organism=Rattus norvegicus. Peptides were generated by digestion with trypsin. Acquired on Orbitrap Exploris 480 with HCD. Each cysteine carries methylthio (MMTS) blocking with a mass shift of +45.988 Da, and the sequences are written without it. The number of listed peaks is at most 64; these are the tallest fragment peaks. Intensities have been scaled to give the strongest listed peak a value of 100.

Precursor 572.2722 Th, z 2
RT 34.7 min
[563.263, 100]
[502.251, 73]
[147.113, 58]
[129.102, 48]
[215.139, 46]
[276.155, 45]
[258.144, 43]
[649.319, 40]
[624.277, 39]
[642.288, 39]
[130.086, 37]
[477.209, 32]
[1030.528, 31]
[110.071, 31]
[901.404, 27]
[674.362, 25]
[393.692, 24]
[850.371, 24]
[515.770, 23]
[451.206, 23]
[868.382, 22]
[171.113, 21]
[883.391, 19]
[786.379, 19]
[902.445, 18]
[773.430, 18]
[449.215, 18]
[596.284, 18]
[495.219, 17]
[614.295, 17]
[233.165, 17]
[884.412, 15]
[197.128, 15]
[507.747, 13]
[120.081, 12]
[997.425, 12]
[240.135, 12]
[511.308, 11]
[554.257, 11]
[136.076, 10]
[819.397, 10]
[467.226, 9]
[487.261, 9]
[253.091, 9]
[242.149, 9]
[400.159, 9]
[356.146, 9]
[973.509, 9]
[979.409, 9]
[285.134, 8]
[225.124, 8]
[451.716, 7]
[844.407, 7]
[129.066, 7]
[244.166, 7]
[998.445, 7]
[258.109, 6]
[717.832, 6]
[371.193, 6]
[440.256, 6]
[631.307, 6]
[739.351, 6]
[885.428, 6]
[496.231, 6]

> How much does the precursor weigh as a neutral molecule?
The calculation (m/z − 1.00728) × 2 returns 1142.530 Da.

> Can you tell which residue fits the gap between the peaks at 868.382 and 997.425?
The match is glutamate (E): gap 129.043, residue mass 129.043.

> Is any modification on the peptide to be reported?
Negative.

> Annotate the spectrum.
147.113 [y1] | 276.155 [y2] | 502.251 [y4] | 649.319 [y5] | 786.379 [y6] | 393.692 [y6++] | 901.404 [y7] | 451.206 [y7++] | 507.747 [y8++] | 495.219 [b4] | 642.288 [b5] | 868.382 [b7] | 997.425 [b8] | 129.102 [y1-H2O] | 130.086 [y1-NH3] | 258.144 [y2-H2O] | 631.307 [y5-H2O] | 883.391 [y7-H2O] | 225.124 [b2-H2O] | 477.209 [b4-H2O] | 624.277 [b5-H2O] | 850.371 [b7-H2O] | 979.409 [b8-H2O] | 215.139 [a2] | 467.226 [a4] | 614.295 [a5] | 563.263 [prec-H2O++] | 253.091 [int(DH)] | 285.134 [int(HF)] | 356.146 [int(PEE)] | 400.159 [int(DHF)] | 110.071 [immonium H] | 120.081 [immonium F]

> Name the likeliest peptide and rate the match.
ELDHFPEEK
Posterior probability: 99%
Apparently also in the isolation window: IGAEVYHNLK (2+, m/z 572.31): 171.113 [b2] | 242.149 [b3] | 371.193 [b4] | 674.362 [y5] | 773.430 [y6] | 973.509 [y8] | 1030.528 [y9]